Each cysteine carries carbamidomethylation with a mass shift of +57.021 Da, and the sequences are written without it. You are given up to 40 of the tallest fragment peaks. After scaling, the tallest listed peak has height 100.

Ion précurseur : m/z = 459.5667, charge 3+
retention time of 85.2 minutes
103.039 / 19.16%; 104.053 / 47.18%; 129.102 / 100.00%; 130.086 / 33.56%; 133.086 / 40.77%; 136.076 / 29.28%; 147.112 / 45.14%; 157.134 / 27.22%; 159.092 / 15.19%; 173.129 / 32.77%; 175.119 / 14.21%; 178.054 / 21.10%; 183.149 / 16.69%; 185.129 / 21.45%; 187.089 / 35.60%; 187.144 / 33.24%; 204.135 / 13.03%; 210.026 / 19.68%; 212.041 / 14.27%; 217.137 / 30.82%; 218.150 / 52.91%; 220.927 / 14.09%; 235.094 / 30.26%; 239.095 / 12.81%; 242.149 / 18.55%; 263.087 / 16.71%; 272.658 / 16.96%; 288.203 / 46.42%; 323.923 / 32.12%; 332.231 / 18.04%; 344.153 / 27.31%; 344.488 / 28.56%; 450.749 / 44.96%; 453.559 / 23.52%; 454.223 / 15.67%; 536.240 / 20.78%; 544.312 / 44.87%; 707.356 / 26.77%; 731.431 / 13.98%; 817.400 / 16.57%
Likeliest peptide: MMIALDGTPN(deam)KGK 95%
Mods: deamidation on N10
Calculated mass: 1375.6840 Da
Explained intensity: 36%
Bonds covered: 6 of 12
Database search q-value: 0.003
Order taken from the database: I3-L5, D6-T8, P9-N10
Fragment annotation:
| m/z | ion |
|---|---|
| 147.112 | y1 |
| 204.135 | y2 |
| 332.231 | y3 |
| 544.312 | y5 |
| 272.658 | y5++ |
| 817.400 | y8 |
| 263.087 | b2 |
| 129.102 | y1-H2O |
| 130.086 | y1-NH3 |
| 235.094 | a2 |
| 453.559 | precursor-H2O+++ |
| 104.053 | imm M |

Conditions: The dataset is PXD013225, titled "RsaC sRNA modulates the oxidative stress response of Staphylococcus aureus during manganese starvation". Sample source (organism): Staphylococcus aureus. Sample details: material: cytoplasmic proteins; method: label-free nanoLC-MS/MS. The digesting enzyme was trypsin.